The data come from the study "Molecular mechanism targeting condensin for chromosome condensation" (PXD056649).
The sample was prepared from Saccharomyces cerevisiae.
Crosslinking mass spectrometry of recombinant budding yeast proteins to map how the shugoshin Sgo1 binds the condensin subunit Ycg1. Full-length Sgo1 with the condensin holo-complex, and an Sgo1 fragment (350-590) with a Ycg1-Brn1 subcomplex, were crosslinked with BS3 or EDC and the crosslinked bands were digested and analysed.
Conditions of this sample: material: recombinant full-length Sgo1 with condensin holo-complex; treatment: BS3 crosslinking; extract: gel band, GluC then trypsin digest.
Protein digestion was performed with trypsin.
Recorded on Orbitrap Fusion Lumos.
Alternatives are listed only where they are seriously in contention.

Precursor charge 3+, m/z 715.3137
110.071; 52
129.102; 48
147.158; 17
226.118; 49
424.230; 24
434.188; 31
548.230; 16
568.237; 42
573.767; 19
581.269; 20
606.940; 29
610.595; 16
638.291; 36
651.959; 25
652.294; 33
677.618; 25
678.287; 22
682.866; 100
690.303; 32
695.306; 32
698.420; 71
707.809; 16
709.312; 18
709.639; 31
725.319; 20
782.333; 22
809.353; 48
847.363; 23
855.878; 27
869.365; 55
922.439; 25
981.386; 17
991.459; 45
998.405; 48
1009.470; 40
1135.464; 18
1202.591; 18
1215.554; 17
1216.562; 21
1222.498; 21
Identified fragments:
y4: 434.188
y5 +N: 548.230
y7 +SF: 782.333
y8 +S: 869.365
y9 +E: 998.405
y10 +H: 1135.464
y10^2: 568.237
y11 +S: 1222.498
y16^3: 610.595
y18^3 +SN: 677.618
b5: 581.269
b6 +N: 695.306
b7 +N: 809.353
b8 +L: 922.439
b9 +S: 1009.470
b10^2 +H: 573.767
b11^2 +E: 638.291
b13^2 +SS: 725.319
b15^2 +FN: 855.878
y9-NH3: 981.386
b6-NH3: 678.287
b9-H2O: 991.459
b15-NH3^2: 847.363
precursor-H2O^3: 709.312
precursor-NH3^3: 709.639
immonium H: 110.071
Potential peptides:
1) LSNHENNLSHESSFNKDDG, probability 99%
Formula: C87H130N28O36
Theoretical neutral mass: 2142.9203 Da
Precursor mass error: -0.5 ppm
Explained intensity: 61%
Cleavages seen: 13 of 18
Source protein: Shugoshin (SGO1, Q08490)
Protein positions: 161-179
Organism: Saccharomyces cerevisiae
Neutral mass: 2142.919 Da
Residues whose order the peaks leave open: S2-N3, H4-E5, K16-G19